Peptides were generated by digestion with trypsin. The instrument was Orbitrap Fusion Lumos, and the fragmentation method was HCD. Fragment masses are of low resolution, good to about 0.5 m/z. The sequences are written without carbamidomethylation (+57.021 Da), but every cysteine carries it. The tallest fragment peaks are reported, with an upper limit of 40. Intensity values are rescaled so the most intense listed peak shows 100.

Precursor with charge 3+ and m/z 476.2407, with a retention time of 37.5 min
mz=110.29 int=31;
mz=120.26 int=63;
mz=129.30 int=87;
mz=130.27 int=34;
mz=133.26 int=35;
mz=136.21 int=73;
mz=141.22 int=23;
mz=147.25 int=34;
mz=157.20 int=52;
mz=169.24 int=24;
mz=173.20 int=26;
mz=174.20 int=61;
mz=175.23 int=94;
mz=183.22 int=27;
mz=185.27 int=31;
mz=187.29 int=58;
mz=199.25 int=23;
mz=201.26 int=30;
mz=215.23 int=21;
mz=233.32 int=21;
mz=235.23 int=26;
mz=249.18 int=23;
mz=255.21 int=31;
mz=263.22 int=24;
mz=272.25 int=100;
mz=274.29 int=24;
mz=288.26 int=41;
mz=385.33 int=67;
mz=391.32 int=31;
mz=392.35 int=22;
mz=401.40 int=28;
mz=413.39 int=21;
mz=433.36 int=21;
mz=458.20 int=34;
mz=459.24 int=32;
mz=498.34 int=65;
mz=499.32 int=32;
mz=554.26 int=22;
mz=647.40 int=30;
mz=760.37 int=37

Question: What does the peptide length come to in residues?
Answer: The peptide is 11 residues long.

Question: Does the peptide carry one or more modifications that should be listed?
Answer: Yes, record oxidation on M1 and oxidation on M7.

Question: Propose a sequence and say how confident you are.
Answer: M[+15.9949]DKYIDM[+15.9949]LIPR (99%)

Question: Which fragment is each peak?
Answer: 136.21 is imm. Y, 157.20 is y1-H2O, 175.23 is y1, 235.23 is a2, 263.22 is b2, 272.25 is y2, 385.33 is y3, 391.32 is b3, 498.34 is y4, 554.26 is b4, 760.37 is y6